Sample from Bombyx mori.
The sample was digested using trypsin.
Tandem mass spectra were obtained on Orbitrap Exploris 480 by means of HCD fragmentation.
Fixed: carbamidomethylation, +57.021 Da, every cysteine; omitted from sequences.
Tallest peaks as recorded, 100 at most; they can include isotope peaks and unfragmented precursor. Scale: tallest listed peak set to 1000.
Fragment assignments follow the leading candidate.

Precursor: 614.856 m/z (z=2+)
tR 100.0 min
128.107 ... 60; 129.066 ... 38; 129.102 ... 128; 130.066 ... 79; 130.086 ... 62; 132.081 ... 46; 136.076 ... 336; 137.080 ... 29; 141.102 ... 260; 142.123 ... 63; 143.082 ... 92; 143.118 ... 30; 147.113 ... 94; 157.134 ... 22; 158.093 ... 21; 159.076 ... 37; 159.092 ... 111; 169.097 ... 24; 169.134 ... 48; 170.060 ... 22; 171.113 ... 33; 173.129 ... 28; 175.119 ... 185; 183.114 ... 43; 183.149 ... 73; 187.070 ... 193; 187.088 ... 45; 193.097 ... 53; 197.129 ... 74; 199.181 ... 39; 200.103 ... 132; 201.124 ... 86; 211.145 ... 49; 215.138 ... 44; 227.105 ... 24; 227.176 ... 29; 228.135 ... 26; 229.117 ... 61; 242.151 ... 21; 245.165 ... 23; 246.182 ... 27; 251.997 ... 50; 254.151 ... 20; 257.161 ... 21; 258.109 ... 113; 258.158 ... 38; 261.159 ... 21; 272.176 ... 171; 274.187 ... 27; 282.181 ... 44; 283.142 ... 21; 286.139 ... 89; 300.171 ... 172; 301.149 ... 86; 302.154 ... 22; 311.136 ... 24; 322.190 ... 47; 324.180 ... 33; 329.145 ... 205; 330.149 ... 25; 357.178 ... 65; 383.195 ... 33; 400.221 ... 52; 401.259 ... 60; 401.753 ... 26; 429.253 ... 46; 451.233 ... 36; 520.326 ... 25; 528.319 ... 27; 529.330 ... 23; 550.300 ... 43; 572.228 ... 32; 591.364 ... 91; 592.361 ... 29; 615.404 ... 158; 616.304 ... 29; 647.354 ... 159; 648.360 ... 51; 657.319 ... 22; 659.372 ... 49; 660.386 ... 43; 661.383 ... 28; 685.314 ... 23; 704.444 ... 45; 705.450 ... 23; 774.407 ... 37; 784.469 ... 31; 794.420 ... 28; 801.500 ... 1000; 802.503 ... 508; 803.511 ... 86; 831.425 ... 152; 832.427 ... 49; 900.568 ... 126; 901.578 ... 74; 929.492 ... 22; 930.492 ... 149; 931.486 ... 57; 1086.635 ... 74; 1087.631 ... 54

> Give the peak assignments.
175.119 = y1+ | 274.187 = y2+ | 520.326 = y4+ | 591.364 = y5+ | 704.444 = y6+ | 801.500 = y7+ | 401.259 = y7++ | 900.568 = y8+ | 1086.635 = y10+ | 143.082 = b2+ | 200.103 = b3+ | 329.145 = b4+ | 158.093 = y1-NH3+ | 257.161 = y2-NH3+ | 784.469 = y7-NH3+ | 311.136 = b4-H2O+ | 301.149 = a4+ | 258.109 = int AGE | 282.181 = int PLA | 286.139 = int GEV | 357.178 = int AGEV | 383.195 = int GEVP | 429.253 = int PLAF | 528.319 = int PLAFV | 302.154 = a4+ 13C | 330.149 = b4+ 13C | 705.450 = y6+ 13C | 802.503 = y7+ 13C | 803.511 = y7+ 13C2 | 901.578 = y8+ 13C | 1087.631 = y10+ 13C

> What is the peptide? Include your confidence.
AAGEVPLAFVVR - near certain

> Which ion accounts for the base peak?
mz=801.500; ion=y7+; description=the last 7 residues (PLAFVVR), charge 1+

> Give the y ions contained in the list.
y1, y2, y4, y5, y6, y7, y8 and y10.

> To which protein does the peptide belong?
Luciferin 4-monooxygenase (101735849, A0A8R2R2D4), residues 467 to 478.